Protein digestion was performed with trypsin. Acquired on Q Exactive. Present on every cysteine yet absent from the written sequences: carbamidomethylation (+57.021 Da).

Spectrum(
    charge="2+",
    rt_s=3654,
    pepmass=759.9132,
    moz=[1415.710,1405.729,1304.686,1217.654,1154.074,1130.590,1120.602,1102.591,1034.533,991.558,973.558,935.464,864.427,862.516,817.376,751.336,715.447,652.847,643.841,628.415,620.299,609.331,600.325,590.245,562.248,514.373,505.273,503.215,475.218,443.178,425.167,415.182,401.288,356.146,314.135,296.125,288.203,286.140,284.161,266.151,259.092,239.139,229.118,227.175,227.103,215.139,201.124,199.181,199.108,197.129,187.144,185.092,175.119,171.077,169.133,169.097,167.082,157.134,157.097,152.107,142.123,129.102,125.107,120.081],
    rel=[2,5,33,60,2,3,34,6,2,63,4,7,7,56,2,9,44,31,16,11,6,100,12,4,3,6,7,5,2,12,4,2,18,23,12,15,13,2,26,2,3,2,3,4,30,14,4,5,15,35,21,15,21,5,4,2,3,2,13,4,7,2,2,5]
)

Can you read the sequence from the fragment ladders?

Charge 2+ and m/z 759.9132 put the neutral mass of the precursor at 1517.812 Da.

y ions: C-terminus first, starting mass water plus a proton (19.018):
y1 175.119: +156.101 = R
y2 288.203: +113.084 = L/I
y3 401.288: +113.085 = L/I
y4 514.373: +113.085 = L/I
y5 628.415: +114.042 = N
y6 715.447: +87.032 = S
y7 862.516: +147.069 = F
y8 991.558: +129.042 = E
y9 1120.602: +129.044 = E
y10 1217.654: +97.052 = P
y11 1304.686: +87.032 = S
y12 1405.729: +101.043 = T
Step from the final y ion to the whole peptide (MH+): 113.09 = L/I

The peptide that matches is LTSPEEFSNILLR, with a calculated mass of 1517.809 Da. Note that the steps do not separate L from I.

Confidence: near certain
Assignments: 120.081 (Imm-F), 157.097 (internal SP-CO), 167.082 (internal SP-H2O), 175.119 (y1), 185.092 (internal SP), 187.144 (a2), 197.129 (b2-H2O), 199.108 (internal PE-CO), 215.139 (b2), 227.103 (internal PE), 259.092 (internal EE), 284.161 (b3-H2O), 286.140 (internal TSP), 288.203 (y2), 296.125 (internal SPE-H2O), 314.135 (internal SPE), 356.146 (internal PEE), 401.288 (y3), 415.182 (internal TSPE), 443.178 (internal SPEE), 503.215 (internal PEEF), 514.373 (y4), 590.245 (internal PEEFS), 600.325 (y10-H2O 2+), 609.331 (y10 2+), 628.415 (y5), 643.841 (y11-H2O 2+), 652.847 (y11 2+), 715.447 (y6), 862.516 (y7), 991.558 (y8), 1102.591 (y9-H2O), 1120.602 (y9), 1217.654 (y10), 1304.686 (y11), 1405.729 (y12)
Another precursor seems to contribute: IIGIDLGTTNSCVAIMDGTTAR/3 at m/z 760.39, with 227.175 (b2), 505.273 (y5), 620.299 (y6), 751.336 (y7), 864.427 (y8), 935.464 (y9), 1034.533 (y10), 1415.710 (b14)